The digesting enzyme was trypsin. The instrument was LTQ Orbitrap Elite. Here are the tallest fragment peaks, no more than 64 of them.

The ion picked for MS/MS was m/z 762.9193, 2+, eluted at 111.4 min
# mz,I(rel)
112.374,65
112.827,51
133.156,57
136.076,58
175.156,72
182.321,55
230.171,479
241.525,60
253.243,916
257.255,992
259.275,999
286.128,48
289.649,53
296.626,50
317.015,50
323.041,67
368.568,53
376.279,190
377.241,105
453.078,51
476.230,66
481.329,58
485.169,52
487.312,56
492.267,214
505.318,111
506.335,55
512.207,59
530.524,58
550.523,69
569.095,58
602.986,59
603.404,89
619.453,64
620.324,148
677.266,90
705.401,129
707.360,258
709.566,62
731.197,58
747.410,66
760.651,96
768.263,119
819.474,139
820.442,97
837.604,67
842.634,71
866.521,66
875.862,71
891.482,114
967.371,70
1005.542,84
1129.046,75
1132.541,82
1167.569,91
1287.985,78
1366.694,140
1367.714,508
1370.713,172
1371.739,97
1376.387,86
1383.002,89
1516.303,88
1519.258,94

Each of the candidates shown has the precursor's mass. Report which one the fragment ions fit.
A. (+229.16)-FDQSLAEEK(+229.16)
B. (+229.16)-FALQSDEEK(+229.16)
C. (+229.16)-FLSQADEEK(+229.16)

(A)

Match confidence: 99%
Fragment matches: 230.171: whole tag | 376.279: y(1) | 377.241: b(1) | 487.312: y(2)-H2O | 492.267: b(2) | 505.318: y(2) | 620.324: b(3) | 705.401: y(4) | 707.360: b(4) | 820.442: b(5) | 891.482: b(6) | 1132.541: b(8)-NH3